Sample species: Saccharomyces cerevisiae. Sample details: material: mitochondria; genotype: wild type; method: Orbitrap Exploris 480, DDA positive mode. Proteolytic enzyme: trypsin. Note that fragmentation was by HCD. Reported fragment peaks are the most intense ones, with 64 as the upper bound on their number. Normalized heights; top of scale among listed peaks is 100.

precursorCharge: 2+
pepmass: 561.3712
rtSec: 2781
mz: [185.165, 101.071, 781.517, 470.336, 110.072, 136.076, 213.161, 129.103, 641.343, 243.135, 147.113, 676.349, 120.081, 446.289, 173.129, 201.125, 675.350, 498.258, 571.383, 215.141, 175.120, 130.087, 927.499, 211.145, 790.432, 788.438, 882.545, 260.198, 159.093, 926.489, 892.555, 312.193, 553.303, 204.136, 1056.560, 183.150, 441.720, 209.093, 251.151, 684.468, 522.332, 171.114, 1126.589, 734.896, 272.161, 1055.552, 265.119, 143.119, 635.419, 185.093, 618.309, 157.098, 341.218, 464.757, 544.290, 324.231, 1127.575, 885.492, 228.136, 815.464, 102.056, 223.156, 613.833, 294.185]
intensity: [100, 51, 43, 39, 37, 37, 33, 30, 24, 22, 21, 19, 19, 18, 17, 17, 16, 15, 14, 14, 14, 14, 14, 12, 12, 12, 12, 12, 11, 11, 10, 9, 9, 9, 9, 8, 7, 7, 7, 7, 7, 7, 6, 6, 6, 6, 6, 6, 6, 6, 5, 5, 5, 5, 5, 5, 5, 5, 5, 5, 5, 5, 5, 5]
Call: LVQPITPIIK
How sure: secure
Calculated mass: 1120.7220 Da
Matched intensity: 46%
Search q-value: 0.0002
Assignments: 101.071 is immonium Q, 129.103 is y1-H2O+, 130.087 is y1-NH3+, 147.113 is y1+, 185.165 is a2+, 213.161 is b2+, 260.198 is y2+, 294.185 is internal PIT-H2O, 312.193 is internal PIT, 324.231 is internal PII, 341.218 is b3+, 446.289 is y8-H2O++, 470.336 is y4+, 522.332 is internal PITPI, 571.383 is y5+, 635.419 is internal PITPII, 684.468 is y6+, 781.517 is y7+, 892.555 is y8-NH3+